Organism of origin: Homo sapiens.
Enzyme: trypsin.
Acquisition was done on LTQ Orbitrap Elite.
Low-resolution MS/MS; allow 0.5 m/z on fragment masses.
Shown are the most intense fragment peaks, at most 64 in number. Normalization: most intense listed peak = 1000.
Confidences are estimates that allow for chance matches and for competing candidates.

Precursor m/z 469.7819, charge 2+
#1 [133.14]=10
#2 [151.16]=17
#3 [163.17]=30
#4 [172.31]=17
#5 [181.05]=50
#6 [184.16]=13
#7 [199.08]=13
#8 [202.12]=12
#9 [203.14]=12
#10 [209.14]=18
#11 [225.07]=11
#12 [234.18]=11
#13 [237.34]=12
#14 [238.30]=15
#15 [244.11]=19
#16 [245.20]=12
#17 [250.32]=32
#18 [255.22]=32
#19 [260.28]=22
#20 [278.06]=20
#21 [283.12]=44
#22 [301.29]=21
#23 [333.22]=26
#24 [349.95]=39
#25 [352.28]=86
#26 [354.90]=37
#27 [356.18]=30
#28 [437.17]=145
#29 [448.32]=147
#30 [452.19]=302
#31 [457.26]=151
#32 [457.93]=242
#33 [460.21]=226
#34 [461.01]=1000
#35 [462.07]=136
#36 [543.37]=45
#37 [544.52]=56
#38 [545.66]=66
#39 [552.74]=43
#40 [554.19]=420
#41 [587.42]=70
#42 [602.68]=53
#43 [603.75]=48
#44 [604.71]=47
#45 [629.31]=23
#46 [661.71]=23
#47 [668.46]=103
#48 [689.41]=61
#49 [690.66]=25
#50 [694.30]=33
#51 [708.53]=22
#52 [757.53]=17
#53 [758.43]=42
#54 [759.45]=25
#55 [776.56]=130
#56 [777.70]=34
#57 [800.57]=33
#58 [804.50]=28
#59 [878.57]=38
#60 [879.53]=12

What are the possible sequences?
R[Label:13C(6)]PVVEGNR[Label:13C(6)] [98%]

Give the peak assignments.
y1-H2O	163.17
y1	181.05
b2	260.28
y3	352.28
prec-H2O^2	461.01
b5	587.42
y7	776.56
y7 M+1	777.70

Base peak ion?
The ion observed at m/z 461.01 is prec-H2O^2. It represents the whole peptide after loss of water.

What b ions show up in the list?
b2 and b5.

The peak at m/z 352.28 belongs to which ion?
m/z 352.28 = y3; the last 3 residues (GNR), charge 1+.